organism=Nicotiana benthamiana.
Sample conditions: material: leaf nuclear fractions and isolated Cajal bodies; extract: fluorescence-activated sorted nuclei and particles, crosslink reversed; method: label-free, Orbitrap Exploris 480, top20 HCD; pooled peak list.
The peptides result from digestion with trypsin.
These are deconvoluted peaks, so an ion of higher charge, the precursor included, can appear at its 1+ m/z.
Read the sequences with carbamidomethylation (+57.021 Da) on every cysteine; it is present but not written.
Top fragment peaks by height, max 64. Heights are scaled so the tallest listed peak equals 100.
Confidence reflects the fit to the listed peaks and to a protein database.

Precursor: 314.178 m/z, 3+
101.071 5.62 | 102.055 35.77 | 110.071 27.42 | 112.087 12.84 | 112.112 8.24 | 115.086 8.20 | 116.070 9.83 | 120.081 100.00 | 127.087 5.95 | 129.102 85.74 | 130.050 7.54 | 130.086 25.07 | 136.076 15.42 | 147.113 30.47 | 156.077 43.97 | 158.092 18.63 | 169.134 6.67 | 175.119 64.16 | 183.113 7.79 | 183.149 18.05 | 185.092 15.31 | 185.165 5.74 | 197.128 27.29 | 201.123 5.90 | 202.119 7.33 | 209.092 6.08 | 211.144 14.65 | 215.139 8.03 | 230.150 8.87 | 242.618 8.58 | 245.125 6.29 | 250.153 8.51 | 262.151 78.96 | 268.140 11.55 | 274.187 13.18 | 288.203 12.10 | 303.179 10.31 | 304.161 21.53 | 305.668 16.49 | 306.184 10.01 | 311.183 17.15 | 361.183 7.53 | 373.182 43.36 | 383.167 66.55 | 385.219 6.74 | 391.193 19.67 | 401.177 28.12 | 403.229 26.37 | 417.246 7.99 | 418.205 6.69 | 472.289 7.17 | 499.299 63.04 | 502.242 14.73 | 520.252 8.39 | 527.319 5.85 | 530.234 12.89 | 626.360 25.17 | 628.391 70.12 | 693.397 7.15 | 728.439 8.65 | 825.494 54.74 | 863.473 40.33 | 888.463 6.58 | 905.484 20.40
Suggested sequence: DPTKPQVR, probability 99%
PTMs: none | Matched intensity: 19% | Backbone bonds with an ion: 5 of 7 | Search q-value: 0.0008 | Order not shown by the fragments: T3-K4, P5-Q6
Identified fragments: 101.071 (immonium Q); 112.087 (immonium R-NH3); 158.092 (y(1)-NH3); 175.119 (y(1)); 185.092 (a(2)); 250.153 (y(4) 2+); 274.187 (y(2)); 385.219 (y(3)-NH3); 499.299 (y(4)); 728.439 (y(6)); 825.494 (y(7))